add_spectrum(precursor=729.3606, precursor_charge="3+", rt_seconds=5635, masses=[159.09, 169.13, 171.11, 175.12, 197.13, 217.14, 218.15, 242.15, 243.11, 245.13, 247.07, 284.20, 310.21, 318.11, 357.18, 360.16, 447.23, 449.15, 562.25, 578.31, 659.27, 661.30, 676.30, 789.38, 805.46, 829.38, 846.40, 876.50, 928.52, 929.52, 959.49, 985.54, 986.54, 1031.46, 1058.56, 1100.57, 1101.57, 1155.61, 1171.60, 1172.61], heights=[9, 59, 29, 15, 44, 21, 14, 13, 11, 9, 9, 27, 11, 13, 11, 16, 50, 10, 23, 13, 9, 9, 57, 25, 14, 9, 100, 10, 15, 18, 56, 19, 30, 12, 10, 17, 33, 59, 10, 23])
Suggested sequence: IMDMAVQNGAPVIGINDSGGAR
Confidence in the match: 0.99
Modifications: none
Calculated monoisotopic mass: 2185.0620 Da
Precursor error: -0.9 ppm
Share of listed intensity explained: 72%
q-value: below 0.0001
From protein: Propionyl-CoA carboxylase beta chain (pccB, Q5LUG0)
Location: 111-132
Organism: Ruegeria pomeroyi
Observed mass: 2185.060 Da
Order not fixed by the main ion series: I1-M2, M4-V6, Q7-A10, N16-D17, S18-A21
What each peak is:
169.13,internal PV-CO
171.11,internal AV
175.12,y1
197.13,internal PV
217.14,a2
243.11,internal QN
245.13,b2
247.07,internal MD
284.20,internal IGI
310.21,internal PVI
318.11,internal DMA
360.16,b3
447.23,y5
449.15,internal MDMA
578.31,y12²⁺
659.27,y7-NH3
661.30,b6
676.30,y7
789.38,y8
829.38,y9-NH3
846.40,y9
959.49,y10
1031.46,b10
1058.56,y11
1155.61,y12

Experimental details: Organisms in this study: Alteromonas macleodii and Ruegeria pomeroyi DSS-3. Recorded for this sample: strain: DSS-3; material: cells; medium: glucose + acetate. The digestion used trypsin. The mass spectrometer was Orbitrap Fusion.